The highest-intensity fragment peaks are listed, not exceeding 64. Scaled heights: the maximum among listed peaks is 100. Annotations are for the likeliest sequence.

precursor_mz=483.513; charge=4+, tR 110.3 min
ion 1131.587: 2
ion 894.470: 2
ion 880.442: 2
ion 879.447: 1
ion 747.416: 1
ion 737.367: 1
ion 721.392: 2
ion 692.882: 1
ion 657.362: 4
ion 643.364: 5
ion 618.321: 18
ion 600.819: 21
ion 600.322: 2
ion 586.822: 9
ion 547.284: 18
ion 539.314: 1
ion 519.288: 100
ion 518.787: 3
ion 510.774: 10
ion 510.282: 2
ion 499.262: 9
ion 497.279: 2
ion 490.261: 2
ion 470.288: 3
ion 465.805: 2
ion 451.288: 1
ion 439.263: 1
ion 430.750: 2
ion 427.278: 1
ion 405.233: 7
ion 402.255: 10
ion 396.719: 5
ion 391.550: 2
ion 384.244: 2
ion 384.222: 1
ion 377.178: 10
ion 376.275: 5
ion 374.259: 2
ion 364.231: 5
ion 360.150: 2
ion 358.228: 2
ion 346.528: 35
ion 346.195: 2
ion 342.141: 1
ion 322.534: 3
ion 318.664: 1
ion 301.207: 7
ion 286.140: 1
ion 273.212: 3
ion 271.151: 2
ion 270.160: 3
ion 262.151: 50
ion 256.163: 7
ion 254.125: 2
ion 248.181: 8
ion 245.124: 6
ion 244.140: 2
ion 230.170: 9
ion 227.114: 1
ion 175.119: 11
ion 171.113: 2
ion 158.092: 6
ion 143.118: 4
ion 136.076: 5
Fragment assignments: 175.119 y1; 262.151 y2; 377.178 y3; 490.261 y4; 547.284 y5; 618.321 y6; 894.470 y8; 301.207 b1; 402.255 b2; 539.314 b3; 270.160 b3++; 405.233 b6++; 519.288 b8++; 346.528 b8+++; 600.819 b9++; 657.362 b10++; 692.882 b11++; 721.392 b12++; 158.092 y1-NH3; 244.140 y2-H2O; 245.124 y2-NH3; 360.150 y3-NH3; 384.244 b2-H2O; 396.719 b6-NH3++; 510.282 b8-H2O++; 510.774 b8-NH3++; 273.212 a1; 374.259 a2; 143.118 internal-GL-CO; 171.113 internal-GL; 271.151 internal-GGR; 286.140 internal-GLD; 136.076 imm. Y; 230.170 intact tag
Leading candidate: [TMT6plex]-ATHGGRIDYIAGLDSR
How sure: near certain
Alternative assignments: none in contention
Mods: a TMT 6/10/11-plex tag on the N-terminus; Share of listed intensity explained: 81%; Cleavages seen: 12 of 15; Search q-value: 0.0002; Protein match: Adenine phosphoribosyltransferase (APRT, P07741); Neutral mass: 1930.023 Da; Residues the ladder does not order: G4-R6, I7-D8

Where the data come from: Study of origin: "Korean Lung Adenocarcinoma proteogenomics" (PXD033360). The sample was obtained from Homo sapiens. Conditions of this sample: material: lung tissue; clinical group: never-smoker lung adenocarcinoma without EGFR or ALK alteration; extract: tryptic peptides, high-pH reversed-phase fraction, global proteome; fraction: 13. Protein cleavage by trypsin. Setup: Q Exactive, HCD.